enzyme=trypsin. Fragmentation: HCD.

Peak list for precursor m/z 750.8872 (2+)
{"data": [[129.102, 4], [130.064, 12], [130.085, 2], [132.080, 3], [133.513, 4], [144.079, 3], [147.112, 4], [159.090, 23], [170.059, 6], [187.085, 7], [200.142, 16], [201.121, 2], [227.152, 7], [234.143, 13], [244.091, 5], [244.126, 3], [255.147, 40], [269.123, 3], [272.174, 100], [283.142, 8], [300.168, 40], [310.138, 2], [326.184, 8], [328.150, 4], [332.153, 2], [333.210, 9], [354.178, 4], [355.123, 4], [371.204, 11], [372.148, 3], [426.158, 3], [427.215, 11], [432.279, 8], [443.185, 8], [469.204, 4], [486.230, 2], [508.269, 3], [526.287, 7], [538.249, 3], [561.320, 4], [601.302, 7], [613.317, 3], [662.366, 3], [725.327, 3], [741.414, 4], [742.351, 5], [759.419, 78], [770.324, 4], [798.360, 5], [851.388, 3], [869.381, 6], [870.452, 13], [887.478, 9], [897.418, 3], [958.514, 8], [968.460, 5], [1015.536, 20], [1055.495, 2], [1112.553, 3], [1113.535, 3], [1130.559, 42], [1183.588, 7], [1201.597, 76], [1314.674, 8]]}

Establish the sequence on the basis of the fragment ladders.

Precursor m/z 750.8872 at 2+ works out to 1499.760 Da neutral mass.

y series | from C-terminus | start H2O + H+ (19.018):
y1 147.112: +128.094 = K
y2 234.143: +87.031 = S
y3 333.210: +99.067 = V
y4 432.279: +99.069 = V
y5 561.320: +129.041 = E
y6 662.366: +101.046 = T
y7 759.419: +97.053 = P
y8 887.478: +128.059 = Q
y9 958.514: +71.036 = A
y10 1015.536: +57.022 = G
y11 1130.559: +115.023 = possibly D
y12 1201.597: +71.038 = A
y13 1314.674: +113.077 = L/I
Taking the last y ion from MH+ leaves 186.09 = W

b series, read from the N-terminus, starting from a proton (1.007):
b2 300.168: +299.161 = a mass that would fit L/I + W
b3 371.204: +71.036 = A
b4 486.230: +115.026 = possibly D
b(n) 742.351: +256.121 = possibly Q + Q

So far the sequence reads WLA[115.026]GAQPTEVVSK, with masses in place of the unread parts. Leu and Ile weigh the same, so both are written L.

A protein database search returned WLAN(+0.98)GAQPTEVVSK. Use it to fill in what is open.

Gap 115.026 -> N(+0.98) (115.027)
Whole peptide: calculated 1499.762 Da, measured 1499.760.

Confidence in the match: 0.99
Marked peaks: 147.112: y(1)+ +K, 234.143: y(2)+ +S, 333.210: y(3)+ +V, 432.279: y(4)+ +V, 561.320: y(5)+ +E, 662.366: y(6)+ +T, 759.419: y(7)+ +P, 887.478: y(8)+ +Q, 958.514: y(9)+ +A, 1015.536: y(10)+ +G, 508.269: y(10)++, 1130.559: y(11)+ +N(+0.98), 1201.597: y(12)+ +A, 601.302: y(12)++, 1314.674: y(13)+ +L, 300.168: b(2)+ +WL, 371.204: b(3)+ +A, 486.230: b(4)+ +N(+0.98), 742.351: b(7)+ +GAQ, 129.102: y(1)-H2O+, 130.085: y(1)-NH3+, 741.414: y(7)-H2O+, 870.452: y(8)-NH3+, 1112.553: y(11)-H2O+, 1113.535: y(11)-NH3+, 1183.588: y(12)-H2O+, 469.204: b(4)-NH3+, 272.174: a(2)+, 244.091: internal-AN(+0.98)G, 310.138: internal-PTE-H2O, 328.150: internal-PTE, 372.148: internal-N(+0.98)GAQ, 427.215: internal-PTEV, 526.287: internal-PTEVV, 613.317: internal-PTEVVS, 159.090: imm W